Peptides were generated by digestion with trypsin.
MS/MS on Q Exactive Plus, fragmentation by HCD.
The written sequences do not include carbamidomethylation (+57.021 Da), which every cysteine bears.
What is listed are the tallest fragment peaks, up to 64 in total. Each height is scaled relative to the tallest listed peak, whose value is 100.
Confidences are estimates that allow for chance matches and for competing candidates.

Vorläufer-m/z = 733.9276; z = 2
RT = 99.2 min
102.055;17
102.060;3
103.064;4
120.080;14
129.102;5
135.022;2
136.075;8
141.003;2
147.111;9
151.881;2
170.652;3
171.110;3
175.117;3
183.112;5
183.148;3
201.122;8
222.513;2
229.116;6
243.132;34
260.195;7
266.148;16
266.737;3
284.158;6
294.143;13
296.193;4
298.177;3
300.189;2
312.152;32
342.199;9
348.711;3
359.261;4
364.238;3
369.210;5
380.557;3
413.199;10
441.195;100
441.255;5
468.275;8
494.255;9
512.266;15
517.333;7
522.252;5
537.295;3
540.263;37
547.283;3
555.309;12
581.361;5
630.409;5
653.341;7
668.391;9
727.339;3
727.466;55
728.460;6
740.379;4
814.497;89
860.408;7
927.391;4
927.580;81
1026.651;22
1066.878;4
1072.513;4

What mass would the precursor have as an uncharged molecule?
The calculation (m/z − 1.00728) × 2 returns 1465.841 Da.

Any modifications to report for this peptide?
Yes. Modification entry: cyclisation to pyroglutamate on the N-terminus.

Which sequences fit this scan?
  (-17.03)-QSLEVLSPLSAVLK | 99%

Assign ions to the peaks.
102.055 (immonium E) | 129.102 (y1-H2O) | 147.111 (y1) | 171.110 (int. AV) | 183.112 (int. SL-H2O) | 201.122 (int. SL) | 229.116 (int. EV) | 243.132 (int. LE) | 260.195 (y2) | 284.158 (a3) | 294.143 (b3-H2O) | 300.189 (int. VLS) | 312.152 (b3) | 342.199 (int. LEV) | 359.261 (y3) | 364.238 (y7(2+)) | 369.210 (int. PLSA) | 413.199 (a4) | 441.195 (b4) | 468.275 (int. PLSAV) | 512.266 (a5) | 517.333 (y5) | 522.252 (b5-H2O) | 540.263 (b5) | 581.361 (int. PLSAVL) | 630.409 (y6) | 653.341 (b6) | 727.466 (y7) | 740.379 (b7) | 814.497 (y8) | 927.580 (y9) | 1026.651 (y10)

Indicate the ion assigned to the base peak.
Peak m/z 441.195 -> b4: the first 4 residues (QSLE), charge 1+.

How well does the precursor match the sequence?
The expected m/z is 733.9269, making the error +1.0 ppm.